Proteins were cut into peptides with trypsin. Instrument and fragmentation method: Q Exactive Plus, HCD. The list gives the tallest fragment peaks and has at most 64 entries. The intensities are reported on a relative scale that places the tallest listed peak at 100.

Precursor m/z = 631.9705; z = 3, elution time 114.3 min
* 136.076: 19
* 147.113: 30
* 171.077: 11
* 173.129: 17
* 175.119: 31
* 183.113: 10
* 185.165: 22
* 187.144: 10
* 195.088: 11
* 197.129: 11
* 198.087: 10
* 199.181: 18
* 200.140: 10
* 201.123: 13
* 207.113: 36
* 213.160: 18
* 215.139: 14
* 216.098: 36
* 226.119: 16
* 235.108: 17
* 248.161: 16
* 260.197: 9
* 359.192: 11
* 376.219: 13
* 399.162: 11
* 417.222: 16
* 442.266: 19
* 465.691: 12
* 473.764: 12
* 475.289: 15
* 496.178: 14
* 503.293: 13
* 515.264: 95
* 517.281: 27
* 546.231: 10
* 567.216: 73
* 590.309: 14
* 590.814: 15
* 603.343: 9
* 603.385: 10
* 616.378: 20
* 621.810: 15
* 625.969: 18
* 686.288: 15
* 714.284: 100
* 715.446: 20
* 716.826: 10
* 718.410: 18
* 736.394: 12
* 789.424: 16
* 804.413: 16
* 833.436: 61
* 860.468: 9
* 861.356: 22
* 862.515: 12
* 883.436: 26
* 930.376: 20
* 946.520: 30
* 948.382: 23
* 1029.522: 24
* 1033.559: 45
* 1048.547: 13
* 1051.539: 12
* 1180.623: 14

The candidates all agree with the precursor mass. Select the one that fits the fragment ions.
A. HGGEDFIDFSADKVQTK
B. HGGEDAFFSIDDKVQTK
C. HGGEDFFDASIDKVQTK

B, that is, HGGEDAFFSIDDKVQTK.

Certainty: almost certain, 99%
Fragment matches:
147.113  y1
173.129  int(SI-CO)
183.113  int(SI-H2O)
195.088  b2
201.123  int(SI)
207.113  int(FS-CO)
235.108  int(FS)
248.161  y2
359.192  y3-NH3
376.219  y3
417.222  y7^2
465.691  b9-H2O^2
473.764  y8^2
475.289  y4
496.178  b5
517.281  y9^2
567.216  b6
590.814  y10^2
603.385  y5
625.969  parent-H2O^3
686.288  a7
714.284  b7
718.410  y6
833.436  y7
861.356  b8
930.376  b9-H2O
946.520  y8
948.382  b9
1033.559  y9
1180.623  y10